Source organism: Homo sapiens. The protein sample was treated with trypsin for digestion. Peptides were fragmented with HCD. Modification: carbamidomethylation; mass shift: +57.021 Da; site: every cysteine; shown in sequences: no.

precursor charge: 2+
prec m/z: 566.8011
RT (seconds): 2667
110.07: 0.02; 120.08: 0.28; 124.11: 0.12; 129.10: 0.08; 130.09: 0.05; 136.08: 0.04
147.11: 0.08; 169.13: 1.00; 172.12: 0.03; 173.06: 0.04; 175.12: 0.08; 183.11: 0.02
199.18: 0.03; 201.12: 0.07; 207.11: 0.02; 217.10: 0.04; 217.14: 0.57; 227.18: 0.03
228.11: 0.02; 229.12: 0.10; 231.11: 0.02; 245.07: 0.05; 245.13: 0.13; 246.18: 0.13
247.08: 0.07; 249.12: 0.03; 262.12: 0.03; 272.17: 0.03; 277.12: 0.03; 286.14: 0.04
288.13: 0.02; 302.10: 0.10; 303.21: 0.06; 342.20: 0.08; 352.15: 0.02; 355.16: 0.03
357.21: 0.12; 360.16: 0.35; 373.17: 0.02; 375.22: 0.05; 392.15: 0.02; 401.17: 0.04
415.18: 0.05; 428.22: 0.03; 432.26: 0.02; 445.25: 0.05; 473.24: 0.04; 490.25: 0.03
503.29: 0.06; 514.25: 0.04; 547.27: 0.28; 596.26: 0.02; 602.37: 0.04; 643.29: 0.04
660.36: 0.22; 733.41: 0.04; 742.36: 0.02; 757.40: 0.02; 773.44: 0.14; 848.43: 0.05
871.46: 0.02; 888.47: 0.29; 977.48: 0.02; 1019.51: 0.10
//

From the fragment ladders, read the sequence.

Precursor m/z = 566.8011, charge = 2+, neutral mass = 1131.588 Da.

y series, read from the C-terminus, starting from water plus a proton (19.018):
y1 147.11: +128.09 = K
y2 246.18: +99.07 = V
y3 375.22: +129.04 = maybe E
y4 490.25: +115.03 = D
y5 547.27: +57.02 = G
y6 660.36: +113.09 = L/I
y7 773.44: +113.08 = L/I
y8 888.47: +115.03 = D
y9 1019.51: +131.04 = M
Spacing between the final y ion and MH+: 113.08 = L/I

b series read N-terminus first; origin at a proton (1.007):
b2 245.13: +244.12 = a gap consistent with F + P, or L/I + M
b3 360.16: +115.03 = D
b4 473.24: +113.08 = L/I

What the steps support is LMDLLGD[129.04]VK; they leave the rest open. Leu and Ile weigh the same, so both are written L.

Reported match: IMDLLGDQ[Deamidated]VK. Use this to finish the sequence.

The gap of 129.04 is Q[Deamidated], calculated 129.043.
The peptide's calculated mass is 1131.585 Da.

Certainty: almost certain
Assignments:
y_1-H2O: 129.10
y_1-NH3: 130.09
y_1: 147.11
int. GD: 173.06
int. LL-CO: 199.18
int. DL-CO: 201.12
a_2: 217.14
int. LL: 227.18
int. DL: 229.12
b_2: 245.13
y_2: 246.18
int. MD: 247.08
int. LGD: 286.14
int. GDQ[Deamidated]: 302.10
int. DLL: 342.20
y_3-H2O: 357.21
b_3: 360.16
y_3: 375.22
int. GDQ[Deamidated]V: 401.17
int. LGDQ[Deamidated]: 415.18
a_4: 445.25
b_4: 473.24
y_4: 490.25
y_5: 547.27
y_6: 660.36
y_7: 773.44
y_8: 888.47
y_9: 1019.51